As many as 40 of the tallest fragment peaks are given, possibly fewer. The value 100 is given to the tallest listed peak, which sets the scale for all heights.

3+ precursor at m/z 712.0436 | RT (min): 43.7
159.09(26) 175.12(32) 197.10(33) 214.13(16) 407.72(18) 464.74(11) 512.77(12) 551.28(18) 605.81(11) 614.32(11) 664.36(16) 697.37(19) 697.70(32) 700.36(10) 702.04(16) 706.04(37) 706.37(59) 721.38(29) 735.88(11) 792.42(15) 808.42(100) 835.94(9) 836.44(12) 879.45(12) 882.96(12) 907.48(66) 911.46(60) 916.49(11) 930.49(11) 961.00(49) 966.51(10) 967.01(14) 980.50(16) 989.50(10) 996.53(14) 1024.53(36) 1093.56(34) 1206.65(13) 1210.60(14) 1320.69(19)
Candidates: {"GRVGSGSGRNLWVSGLSSTTR": "99%"}
Modified residues: none
Chemical formula: C88H148N32O30
Theoretical neutral mass: 2133.1039 Da
Mass error: +2.4 ppm
Bond coverage: 14 of 20
Organism: Homo sapiens
Neutral mass: 2133.109 Da
Ion assignments:
175.12: y_1+ +R
551.28: y_5+
664.36: y_6+ +L
721.38: y_7+ +G
808.42: y_8+ +S
907.48: y_9+ +V
1093.56: y_10+ +W
1206.65: y_11+ +L
1320.69: y_12+ +N
882.96: y_17++
911.46: y_18++ +G
961.00: y_19++ +V
214.13: b_2+ +GR
407.72: b_9++
464.74: b_10++ +N
614.32: b_12++ +LW
735.88: b_15++ +VSG
792.42: b_16++ +L
835.94: b_17++ +S
879.45: b_18++ +S
980.50: b_20++ +TT
197.10: b_2-NH3+
1024.53: b_11-NH3+
512.77: b_11-NH3++
1210.60: b_12-NH3+
605.81: b_12-NH3++
706.04: precursor-H2O+++
706.37: precursor-NH3+++
159.09: Imm-W
836.44: b_17++ isotope

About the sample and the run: This sample is of Homo sapiens origin. The sample: strain: U2OS; treatment: hydroxyurea; time: 2 h; extract: His10-SUMO-2 conjugate purification (denaturing). Protease: trypsin. Dissociation method: HCD.